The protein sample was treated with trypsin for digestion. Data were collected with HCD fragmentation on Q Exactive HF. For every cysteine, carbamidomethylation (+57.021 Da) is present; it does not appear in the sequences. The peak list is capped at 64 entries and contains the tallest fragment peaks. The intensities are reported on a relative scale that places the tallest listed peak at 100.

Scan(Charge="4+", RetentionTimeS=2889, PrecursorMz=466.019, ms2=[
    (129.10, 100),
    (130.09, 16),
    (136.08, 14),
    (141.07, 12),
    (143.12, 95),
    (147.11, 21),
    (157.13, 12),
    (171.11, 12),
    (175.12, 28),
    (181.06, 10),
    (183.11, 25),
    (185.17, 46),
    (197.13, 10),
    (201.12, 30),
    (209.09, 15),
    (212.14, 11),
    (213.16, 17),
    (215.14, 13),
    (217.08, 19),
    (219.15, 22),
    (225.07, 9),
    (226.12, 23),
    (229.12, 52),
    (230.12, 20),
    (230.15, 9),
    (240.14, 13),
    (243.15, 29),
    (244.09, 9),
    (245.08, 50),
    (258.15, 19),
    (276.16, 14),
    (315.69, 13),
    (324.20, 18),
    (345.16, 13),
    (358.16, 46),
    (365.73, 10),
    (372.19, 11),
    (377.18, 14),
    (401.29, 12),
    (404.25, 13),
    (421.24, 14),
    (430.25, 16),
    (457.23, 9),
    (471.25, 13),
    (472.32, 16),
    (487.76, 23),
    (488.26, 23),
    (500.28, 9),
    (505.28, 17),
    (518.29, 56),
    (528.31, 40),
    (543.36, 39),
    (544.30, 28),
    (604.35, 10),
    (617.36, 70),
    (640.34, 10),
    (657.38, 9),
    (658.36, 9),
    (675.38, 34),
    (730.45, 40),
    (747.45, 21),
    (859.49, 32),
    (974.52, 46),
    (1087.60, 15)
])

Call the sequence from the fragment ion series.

For precursor m/z 466.019 and charge 4+: neutral mass 1860.047 Da.

Stepping through the y ions from the C-terminus, beginning from water plus a proton (19.018):
y1 147.11: +128.09 = K
y2 276.16: +129.05 = E
y3 404.25: +128.09 = K
y4 518.29: +114.04 = N
y5 617.36: +99.07 = V
y6 730.45: +113.09 = L/I
y7 859.49: +129.04 = E
y8 974.52: +115.03 = D
y9 1087.60: +113.08 = L/I
What is left from the last y ion to MH+: 773.45 = an unread stretch

b ladder, starting at 1.007 for a proton, read from the N-terminus:
b2 171.11: +170.10 = maybe A + V, or G + L/I; order not shown
b(n) 528.31: +357.20 = an unread stretch
b(n) 675.38: +147.07 = F

Given the precursor mass, the b ion at 675.38 and the y ion at 1087.60 break bonds that are 99.08 apart: V

From these steps alone: [gap 170.10][gap 357.20]FVLDELVNKEK. Mass does not tell L from I, so L stands for either.

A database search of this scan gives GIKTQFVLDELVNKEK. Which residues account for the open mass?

Gap 170.10 -> GI (170.106)
Gap 357.20 -> KTQ (357.201)
Total: 1860.036 Da calculated, 1860.047 Da from the precursor.

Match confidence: 0.99
Matched peaks: 129.10 is y(1)-H2O, 130.09 is y(1)-NH3, 143.12 is a(2), 147.11 is y(1), 171.11 is b(2), 185.17 is internal VL-CO, 201.12 is internal LD-CO, 212.14 is internal KT-H2O, 213.16 is internal VL, 217.08 is internal DE-CO, 229.12 is internal LD, 230.12 is internal TQ, 230.15 is internal KT, 243.15 is internal NK, 245.08 is internal DE, 258.15 is y(2)-H2O, 276.16 is y(2), 358.16 is internal LDE, 365.73 is y(6)++, 372.19 is internal NKE, 377.18 is internal TQF, 404.25 is y(3), 421.24 is y(7)-H2O++, 430.25 is y(7)++, 457.23 is internal VLDE, 487.76 is y(8)++, 500.28 is y(4)-H2O, 505.28 is internal KTQF, 518.29 is y(4), 528.31 is b(5), 544.30 is y(9)++, 617.36 is y(5), 657.38 is b(6)-H2O, 658.36 is b(6)-NH3, 675.38 is b(6), 730.45 is y(6), 859.49 is y(7), 974.52 is y(8), 1087.60 is y(9)